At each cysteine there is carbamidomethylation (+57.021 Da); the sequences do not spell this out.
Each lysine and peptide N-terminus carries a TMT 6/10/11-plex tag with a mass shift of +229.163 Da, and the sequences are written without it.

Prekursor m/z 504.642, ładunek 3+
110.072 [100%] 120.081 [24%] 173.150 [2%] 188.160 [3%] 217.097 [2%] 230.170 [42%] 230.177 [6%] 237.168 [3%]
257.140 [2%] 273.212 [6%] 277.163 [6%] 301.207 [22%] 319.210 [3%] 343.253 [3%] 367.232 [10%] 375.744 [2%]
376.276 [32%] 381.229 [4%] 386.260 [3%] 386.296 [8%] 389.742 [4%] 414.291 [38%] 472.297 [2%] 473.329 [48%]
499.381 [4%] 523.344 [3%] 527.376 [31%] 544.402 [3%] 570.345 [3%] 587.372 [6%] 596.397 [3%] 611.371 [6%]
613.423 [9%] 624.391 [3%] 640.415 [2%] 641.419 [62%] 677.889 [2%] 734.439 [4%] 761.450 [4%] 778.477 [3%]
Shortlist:
1. AIINHFNPK [99%]
Modifications: only the fixed ones
Elemental formula: C65[13C]8H116N16[15N]2O16
Theoretical neutral mass: 1510.9026 Da
Intensity explained: 88%
Backbone bonds with an ion: 8 of 8
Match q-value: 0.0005
From protein: Armadillo-like helical domain-containing protein 3 (ARMH3, Q5T2E6)
Precursor neutral mass: 1510.904 Da
Residues the ladder does not order: none
Annotated peaks:
m/z 110.072: imm. H
m/z 120.081: imm. F
m/z 230.170: whole tag
m/z 237.168: y2++
m/z 273.212: a1
m/z 301.207: b1
m/z 376.276: y1
m/z 381.229: b5-NH3++
m/z 386.296: a2
m/z 389.742: b5++
m/z 414.291: b2
m/z 473.329: y2
m/z 499.381: a3
m/z 527.376: b3
m/z 570.345: y3-NH3
m/z 587.372: y3
m/z 613.423: a4
m/z 624.391: b4-NH3
m/z 641.419: b4
m/z 734.439: y4
m/z 761.450: b5-NH3
m/z 778.477: b5

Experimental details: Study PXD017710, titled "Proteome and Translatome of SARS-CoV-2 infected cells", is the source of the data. Organism(s): Homo sapiens. Conditions of this sample: run type: fraction series; material: cells; fraction: 7. The proteins underwent trypsin digestion. MS/MS on Q Exactive HF, fragmentation by HCD.